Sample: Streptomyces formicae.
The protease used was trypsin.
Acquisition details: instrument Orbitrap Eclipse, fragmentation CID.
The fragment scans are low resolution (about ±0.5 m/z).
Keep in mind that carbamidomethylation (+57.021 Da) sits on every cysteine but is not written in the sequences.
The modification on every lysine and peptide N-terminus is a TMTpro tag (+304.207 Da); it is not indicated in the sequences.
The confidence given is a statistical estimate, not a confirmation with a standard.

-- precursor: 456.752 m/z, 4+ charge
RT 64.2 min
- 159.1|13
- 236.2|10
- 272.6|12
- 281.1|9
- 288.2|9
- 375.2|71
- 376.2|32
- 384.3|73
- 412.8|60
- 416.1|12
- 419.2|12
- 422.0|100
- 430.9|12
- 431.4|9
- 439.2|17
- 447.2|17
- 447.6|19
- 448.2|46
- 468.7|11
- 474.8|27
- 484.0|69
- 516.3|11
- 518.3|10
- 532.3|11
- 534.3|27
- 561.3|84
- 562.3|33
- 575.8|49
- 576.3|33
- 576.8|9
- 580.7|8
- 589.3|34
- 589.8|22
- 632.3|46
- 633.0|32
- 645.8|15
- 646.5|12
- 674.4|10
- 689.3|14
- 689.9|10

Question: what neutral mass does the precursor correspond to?
1822.979 Da, where the mass equals 4 times (m/z − 1.00728).

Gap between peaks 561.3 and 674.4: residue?
The two peaks differ by 113.1; this matches leucine or isoleucine (L/I), residue mass 113.1.

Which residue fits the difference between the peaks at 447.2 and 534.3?
The gap is 87.1, which matches serine (S), residue mass 87.0.

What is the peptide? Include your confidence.
AASLNHHDLWSLR
Chance of being right: 99%

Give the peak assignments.
159.1 W immonium; 281.1 y4++; 288.2 y2+; 375.2 y3+; 384.3 b8+++; 419.2 a2+; 422.0 b9+++; 447.2 b2+; 484.0 b10+++ or y12+++; 516.3 b3-H2O+; 518.3 b7++; 532.3 y8++; 534.3 b3+; 561.3 y4+; 562.3 y4+ 13C; 575.8 b8++; 589.3 y9++; 632.3 b9++; 645.8 y10++; 674.4 y5+; 689.3 y11++